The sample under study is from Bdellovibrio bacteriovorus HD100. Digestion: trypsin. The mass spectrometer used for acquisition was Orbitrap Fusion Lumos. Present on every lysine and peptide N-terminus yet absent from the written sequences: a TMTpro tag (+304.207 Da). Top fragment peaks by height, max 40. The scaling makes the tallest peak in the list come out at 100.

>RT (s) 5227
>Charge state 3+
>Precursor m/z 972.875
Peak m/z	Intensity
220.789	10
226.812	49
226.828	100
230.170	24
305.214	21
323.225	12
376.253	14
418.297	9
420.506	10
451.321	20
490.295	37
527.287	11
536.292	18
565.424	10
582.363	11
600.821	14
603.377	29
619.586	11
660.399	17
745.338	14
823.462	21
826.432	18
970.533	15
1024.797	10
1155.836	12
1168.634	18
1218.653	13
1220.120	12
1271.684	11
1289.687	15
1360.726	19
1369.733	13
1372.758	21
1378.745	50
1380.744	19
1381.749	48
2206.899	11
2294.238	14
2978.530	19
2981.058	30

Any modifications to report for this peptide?
No, nothing to report.

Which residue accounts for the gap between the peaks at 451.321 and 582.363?
The gap amounts to 131.042; the matching residue is methionine (M) at residue mass 131.040.

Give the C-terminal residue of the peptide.
Lysine (K)

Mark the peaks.
451.321 -> y1 +K | 582.363 -> y2 +M | 826.432 -> y4 +ED | 1372.758 -> y6 +NK | 376.253 -> b1 +A | 490.295 -> b2 +N | 603.377 -> b3 +I | 660.399 -> b4 +G | 823.462 -> b5 +Y | 970.533 -> b6 +F | 1218.653 -> b8 +TF | 1289.687 -> b9 +A | 1360.726 -> b10 +A | 1271.684 -> b9-H2O | 305.214 -> whole tag

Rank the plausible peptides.
ANIGYFTFAALANKEDMK
Confidence in the match: 99%
Competing matches: nothing close

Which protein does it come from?
Chemotaxis protein (B9G79_03120, A0A1Z3N586), residues 65 to 82.

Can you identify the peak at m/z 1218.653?
The ion at m/z 1218.653 is b8, corresponding to the first 8 residues (ANIGYFTF), charge 1+.

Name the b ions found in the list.
b1, b2, b3, b4, b5, b6, b8, b9 and b10.